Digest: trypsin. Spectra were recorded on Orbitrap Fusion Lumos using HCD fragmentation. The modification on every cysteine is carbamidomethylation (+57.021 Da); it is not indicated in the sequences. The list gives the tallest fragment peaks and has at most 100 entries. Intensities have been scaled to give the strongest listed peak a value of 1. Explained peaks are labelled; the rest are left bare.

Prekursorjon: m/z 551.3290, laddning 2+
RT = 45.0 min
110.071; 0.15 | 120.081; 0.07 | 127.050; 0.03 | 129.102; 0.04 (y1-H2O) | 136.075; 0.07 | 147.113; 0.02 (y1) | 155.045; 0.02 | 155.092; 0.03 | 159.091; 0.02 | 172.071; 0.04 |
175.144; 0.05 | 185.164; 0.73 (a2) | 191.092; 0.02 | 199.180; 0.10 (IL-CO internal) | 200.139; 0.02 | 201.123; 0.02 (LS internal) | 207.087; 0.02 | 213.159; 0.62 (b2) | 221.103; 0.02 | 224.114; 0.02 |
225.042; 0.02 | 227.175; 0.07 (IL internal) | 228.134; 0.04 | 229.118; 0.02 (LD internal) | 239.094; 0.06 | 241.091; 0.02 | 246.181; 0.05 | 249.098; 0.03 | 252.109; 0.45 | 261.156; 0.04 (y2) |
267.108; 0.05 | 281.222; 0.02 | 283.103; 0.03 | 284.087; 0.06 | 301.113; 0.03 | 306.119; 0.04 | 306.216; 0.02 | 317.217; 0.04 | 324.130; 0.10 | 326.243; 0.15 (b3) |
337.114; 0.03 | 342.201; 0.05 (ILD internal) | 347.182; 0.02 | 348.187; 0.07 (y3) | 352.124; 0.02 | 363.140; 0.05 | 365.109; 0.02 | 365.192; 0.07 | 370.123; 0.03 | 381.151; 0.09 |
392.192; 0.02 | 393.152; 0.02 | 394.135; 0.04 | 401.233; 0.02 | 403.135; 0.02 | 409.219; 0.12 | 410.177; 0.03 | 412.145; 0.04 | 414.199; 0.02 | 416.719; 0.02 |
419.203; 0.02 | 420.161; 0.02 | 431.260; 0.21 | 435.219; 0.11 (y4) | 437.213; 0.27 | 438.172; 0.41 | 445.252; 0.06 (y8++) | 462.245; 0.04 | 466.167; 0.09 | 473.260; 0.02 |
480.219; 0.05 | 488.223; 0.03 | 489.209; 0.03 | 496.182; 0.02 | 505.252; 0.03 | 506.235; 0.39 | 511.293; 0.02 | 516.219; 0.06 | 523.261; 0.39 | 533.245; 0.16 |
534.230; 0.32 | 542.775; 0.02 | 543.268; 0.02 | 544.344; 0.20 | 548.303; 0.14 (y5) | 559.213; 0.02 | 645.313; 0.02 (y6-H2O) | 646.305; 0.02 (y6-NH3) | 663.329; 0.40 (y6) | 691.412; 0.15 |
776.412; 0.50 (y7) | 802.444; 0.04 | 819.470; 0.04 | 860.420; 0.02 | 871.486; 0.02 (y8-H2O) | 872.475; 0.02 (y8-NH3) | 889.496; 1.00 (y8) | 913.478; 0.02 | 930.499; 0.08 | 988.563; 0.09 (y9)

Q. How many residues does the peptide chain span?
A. Length: 10 residues.

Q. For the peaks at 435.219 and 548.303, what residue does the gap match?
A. Here the gap is 113.084, a match for leucine or isoleucine (L/I) with its residue mass of 113.084.

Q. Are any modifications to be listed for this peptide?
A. No reportable modification.

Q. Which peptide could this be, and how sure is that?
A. LVILDLSSNK [near certain]

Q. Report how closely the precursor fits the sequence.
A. Taking 551.3293 as the calculated m/z, the error equals -0.6 ppm.

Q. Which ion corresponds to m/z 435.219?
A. At m/z 435.219 the ion is y4, which denotes the last 4 residues (SSNK), charge 1+.